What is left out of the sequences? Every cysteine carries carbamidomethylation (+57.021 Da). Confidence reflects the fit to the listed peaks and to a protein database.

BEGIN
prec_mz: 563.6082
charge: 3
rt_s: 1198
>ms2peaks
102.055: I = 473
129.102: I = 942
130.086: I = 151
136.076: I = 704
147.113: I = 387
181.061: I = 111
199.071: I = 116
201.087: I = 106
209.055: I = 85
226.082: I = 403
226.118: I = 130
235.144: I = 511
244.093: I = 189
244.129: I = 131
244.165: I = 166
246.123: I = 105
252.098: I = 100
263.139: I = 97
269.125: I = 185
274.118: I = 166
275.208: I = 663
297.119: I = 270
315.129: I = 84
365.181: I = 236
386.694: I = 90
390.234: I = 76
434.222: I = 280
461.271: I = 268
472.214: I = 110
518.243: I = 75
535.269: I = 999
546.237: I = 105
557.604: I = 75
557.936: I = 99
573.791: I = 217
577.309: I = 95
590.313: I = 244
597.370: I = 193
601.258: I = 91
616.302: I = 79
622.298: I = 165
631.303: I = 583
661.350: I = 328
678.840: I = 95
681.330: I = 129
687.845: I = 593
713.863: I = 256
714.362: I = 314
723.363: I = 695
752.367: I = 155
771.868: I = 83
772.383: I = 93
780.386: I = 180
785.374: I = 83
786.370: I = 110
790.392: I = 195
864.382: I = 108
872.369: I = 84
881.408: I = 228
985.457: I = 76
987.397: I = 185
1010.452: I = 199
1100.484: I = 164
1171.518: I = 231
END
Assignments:
- y1-H2O, 129.102
- y13²⁺, 723.363
- y2, 275.208
- y12²⁺, 687.845
- y11²⁺, 631.303
- a1, 102.055
- b2-H2O, 226.082
- y1, 147.113
- y6, 661.350
- y13-H2O²⁺, 714.362
- b3-H2O, 297.119
- y4, 461.271
- y5, 590.313
- b8-H2O, 881.408
- y10²⁺, 573.791
- b9-H2O, 1010.452
- y7, 790.392
- b2, 244.093
- y14²⁺, 780.386
- y11-H2O²⁺, 622.298
- b7-H2O, 752.367
- y1-NH3, 130.086
- int(DK), 244.129
- b6-H2O, 681.330
- int(DRAE), 472.214
- int(AE), 201.087
- prec-NH3³⁺, 557.936
- y12-H2O²⁺, 678.840
- y7-H2O, 772.383
- y7-H2O²⁺, 386.694
- b3, 315.129
- y3, 390.234
- prec-H2O³⁺, 557.604
Plausible peptides:
- ENAIDRAEQ(+0.98)AEADKK - 50%
- ENALDRAEQ(+0.98)AEADKK - 50%
Precursor neutral mass: 1687.803 Da

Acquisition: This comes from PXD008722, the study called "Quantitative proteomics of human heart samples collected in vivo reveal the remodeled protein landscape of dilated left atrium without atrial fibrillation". The sample derives from Homo sapiens. Deep label-free proteomics of cardiac biopsies taken during mitral valve surgery from patients with mitral valve regurgitation and dilated left atrium but no atrial fibrillation, comparing right atrium, left atrium and left ventricle. These runs cover only right atrial biopsies from three individuals, each pre-fractionated into 12 high-pH fractions. Protein cleavage by trypsin. The instrument in this experiment was Q Exactive; ions were fragmented by HCD.